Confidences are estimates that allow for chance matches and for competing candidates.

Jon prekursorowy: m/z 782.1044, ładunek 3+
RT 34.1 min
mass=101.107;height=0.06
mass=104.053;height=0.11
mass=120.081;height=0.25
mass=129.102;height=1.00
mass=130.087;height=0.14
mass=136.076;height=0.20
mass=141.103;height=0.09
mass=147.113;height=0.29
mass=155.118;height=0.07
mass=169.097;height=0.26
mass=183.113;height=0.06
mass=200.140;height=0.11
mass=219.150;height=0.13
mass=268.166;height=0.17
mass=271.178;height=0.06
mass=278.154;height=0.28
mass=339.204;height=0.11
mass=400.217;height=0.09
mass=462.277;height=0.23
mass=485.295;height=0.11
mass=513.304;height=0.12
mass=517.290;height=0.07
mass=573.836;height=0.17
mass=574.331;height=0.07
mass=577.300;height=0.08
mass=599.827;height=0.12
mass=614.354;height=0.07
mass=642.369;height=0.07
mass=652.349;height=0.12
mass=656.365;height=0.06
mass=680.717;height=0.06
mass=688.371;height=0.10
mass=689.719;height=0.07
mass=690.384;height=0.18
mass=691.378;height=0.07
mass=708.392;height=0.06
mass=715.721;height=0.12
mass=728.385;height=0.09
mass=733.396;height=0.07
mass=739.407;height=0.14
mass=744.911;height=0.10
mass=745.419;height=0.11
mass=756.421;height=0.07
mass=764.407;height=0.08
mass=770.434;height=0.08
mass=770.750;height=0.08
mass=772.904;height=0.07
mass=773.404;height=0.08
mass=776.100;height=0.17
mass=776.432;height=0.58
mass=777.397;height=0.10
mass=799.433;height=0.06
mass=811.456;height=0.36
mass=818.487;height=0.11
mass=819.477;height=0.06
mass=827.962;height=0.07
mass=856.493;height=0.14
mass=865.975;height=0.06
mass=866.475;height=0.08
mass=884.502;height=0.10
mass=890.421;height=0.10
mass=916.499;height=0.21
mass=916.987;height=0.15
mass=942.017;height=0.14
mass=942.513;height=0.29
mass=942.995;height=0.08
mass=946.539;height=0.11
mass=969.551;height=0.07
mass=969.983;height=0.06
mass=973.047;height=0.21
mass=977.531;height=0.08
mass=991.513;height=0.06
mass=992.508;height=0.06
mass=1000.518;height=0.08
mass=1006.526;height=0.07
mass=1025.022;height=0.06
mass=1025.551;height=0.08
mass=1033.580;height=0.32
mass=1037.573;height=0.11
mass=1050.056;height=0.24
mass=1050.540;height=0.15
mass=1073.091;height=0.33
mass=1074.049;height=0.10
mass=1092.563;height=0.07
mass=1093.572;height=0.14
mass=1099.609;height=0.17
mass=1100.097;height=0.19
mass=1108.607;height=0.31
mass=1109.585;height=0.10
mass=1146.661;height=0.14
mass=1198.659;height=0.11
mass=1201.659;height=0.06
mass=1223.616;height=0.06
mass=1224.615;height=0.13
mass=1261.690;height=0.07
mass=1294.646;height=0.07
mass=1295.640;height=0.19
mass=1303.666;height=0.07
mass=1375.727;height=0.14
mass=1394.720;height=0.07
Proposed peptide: KAAELTNKINDLSQKLDALMK (confident, 99%)
Mods: none
Elemental formula: C101H178N28O33S
Error: +3.5 ppm
Matched intensity: 61%
Cleavages seen: 20 of 20
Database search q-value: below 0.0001
Interpreted peaks:
101.107	a1
104.053	imm. M
129.102	y1-H2O
130.087	y1-NH3
147.113	y1
183.113	b2-NH3
200.140	b2
271.178	b3
278.154	y2
400.217	b4
462.277	y4
485.295	b9²⁺
513.304	b5
517.290	y9²⁺
573.836	y10²⁺
577.300	y5
599.827	b11²⁺
614.354	b6
656.365	b12²⁺
688.371	y12²⁺
690.384	y6
691.378	b13-NH3²⁺
728.385	b7
739.407	y20³⁺
744.911	y13²⁺
745.419	y13²⁺ M+1
776.100	precursor-H2O³⁺
776.432	precursor-NH3³⁺
818.487	y7
827.962	b15²⁺
856.493	b8
865.975	y15²⁺
866.475	y15²⁺ M+1
884.502	b16²⁺
916.499	y16²⁺
942.017	b17²⁺
942.513	b17²⁺ M+1
946.539	y8
973.047	y17²⁺
977.531	b18²⁺
1025.551	b19-NH3²⁺
1033.580	y9
1037.573	y18²⁺
1073.091	y19²⁺
1099.609	b20²⁺
1100.097	y20-NH3²⁺
1108.607	y20²⁺
1146.661	y10
1198.659	b11
1261.690	y11
1375.727	y12

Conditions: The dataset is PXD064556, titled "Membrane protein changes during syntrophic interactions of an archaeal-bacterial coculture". The study covers Nitratidesulfovibrio vulgaris str. Hildenborough and Methanococcus maripaludis S2. Conditions of this sample: treatment: monoculture; material: whole cells; medium: CCMA medium, anaerobic, 37 °C; time: stationary phase. Protease for the digest: trypsin. How were the spectra acquired? On Orbitrap Exploris 480, using HCD.